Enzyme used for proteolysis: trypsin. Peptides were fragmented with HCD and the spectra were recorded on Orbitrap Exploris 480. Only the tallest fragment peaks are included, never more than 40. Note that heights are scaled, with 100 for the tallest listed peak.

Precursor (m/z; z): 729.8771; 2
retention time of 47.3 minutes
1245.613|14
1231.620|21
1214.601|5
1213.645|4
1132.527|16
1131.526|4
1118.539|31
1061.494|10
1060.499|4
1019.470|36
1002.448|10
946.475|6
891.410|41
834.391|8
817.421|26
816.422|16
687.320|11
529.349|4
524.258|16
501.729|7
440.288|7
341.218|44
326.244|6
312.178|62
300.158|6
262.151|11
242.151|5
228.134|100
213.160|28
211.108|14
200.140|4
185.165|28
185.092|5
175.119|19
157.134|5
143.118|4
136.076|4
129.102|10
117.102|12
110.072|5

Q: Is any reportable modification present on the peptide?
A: No, there is none to report.

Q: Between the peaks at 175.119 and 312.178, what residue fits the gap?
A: gap=137.059; residue=histidine (H); residue mass=137.059

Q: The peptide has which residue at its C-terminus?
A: Arginine (R).

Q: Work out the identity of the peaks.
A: y1 +R at 175.119, y2 +H at 312.178, y4 +PD at 524.258, y5 +Y at 687.320, y6 +F at 834.391, y7 +G at 891.410, y8 +Q at 1019.470, y9 +V at 1118.539, y10 +I at 1231.620, b2 +VQ at 228.134, b3 +I at 341.218, b4 +V at 440.288, y8-NH3 at 1002.448, y8-NH3(2+) at 501.729, y10-NH3 at 1214.601, b2-NH3 at 211.108, a2 at 200.140, int(IV-CO) at 185.165, int(IV) at 213.160, int(QI) at 242.151, immonium H at 110.072, immonium Y at 136.076

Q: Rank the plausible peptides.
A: VQIVQGFYPDHR
ID confidence: high

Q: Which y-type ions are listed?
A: y1, y2, y4, y5, y6, y7, y8, y9 and y10.